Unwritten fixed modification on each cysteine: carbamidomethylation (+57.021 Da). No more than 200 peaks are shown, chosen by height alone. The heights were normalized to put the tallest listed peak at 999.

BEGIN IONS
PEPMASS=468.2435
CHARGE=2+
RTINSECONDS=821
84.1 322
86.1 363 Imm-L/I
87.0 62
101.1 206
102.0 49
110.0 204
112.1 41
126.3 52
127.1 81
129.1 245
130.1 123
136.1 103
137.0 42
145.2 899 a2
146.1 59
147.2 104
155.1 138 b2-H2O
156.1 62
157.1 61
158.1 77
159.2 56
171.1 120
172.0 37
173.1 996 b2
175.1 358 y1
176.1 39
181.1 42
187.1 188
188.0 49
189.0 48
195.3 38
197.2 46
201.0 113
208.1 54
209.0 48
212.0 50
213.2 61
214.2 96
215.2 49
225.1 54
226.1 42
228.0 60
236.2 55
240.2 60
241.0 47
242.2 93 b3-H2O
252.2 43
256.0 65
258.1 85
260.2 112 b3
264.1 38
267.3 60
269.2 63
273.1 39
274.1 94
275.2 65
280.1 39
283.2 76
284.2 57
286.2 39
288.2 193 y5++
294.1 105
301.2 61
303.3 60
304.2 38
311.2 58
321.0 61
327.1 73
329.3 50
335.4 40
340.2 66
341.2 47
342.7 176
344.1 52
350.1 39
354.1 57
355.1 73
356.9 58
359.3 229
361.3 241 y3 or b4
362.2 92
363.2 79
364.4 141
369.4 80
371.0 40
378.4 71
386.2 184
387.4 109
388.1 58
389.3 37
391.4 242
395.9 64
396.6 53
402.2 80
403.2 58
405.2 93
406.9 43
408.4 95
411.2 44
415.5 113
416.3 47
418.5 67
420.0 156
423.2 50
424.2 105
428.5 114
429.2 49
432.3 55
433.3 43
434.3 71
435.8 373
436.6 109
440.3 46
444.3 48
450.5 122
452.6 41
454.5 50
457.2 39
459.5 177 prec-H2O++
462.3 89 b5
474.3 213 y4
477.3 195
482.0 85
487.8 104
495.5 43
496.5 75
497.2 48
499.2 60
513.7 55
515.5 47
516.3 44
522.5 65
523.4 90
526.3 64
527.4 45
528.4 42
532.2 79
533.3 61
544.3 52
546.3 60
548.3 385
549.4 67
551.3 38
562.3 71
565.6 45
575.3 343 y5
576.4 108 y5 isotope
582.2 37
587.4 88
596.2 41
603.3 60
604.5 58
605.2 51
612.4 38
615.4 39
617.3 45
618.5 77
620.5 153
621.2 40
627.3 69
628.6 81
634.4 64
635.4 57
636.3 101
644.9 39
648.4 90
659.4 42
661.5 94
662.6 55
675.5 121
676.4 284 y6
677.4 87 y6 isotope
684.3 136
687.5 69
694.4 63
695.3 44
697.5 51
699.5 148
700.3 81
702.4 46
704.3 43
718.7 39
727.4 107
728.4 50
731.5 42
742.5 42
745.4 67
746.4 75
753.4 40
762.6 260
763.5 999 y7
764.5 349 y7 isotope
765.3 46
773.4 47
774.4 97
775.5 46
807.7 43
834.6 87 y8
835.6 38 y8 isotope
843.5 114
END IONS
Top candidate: TASTTLGER [almost certain, 99%]
PTMs: none
Theoretical neutral mass: 934.4720 Da
Precursor error: +0.5 ppm
Explained intensity: 30%
Bonds covered: 6 of 8
Measured neutral mass: 934.472 Da

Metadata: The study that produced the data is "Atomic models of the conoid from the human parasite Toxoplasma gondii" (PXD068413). Origin (species): Toxoplasma gondii. Protease: trypsin. Spectrometer: Orbitrap Eclipse. Low-resolution MS/MS; allow 0.5 m/z on fragment masses.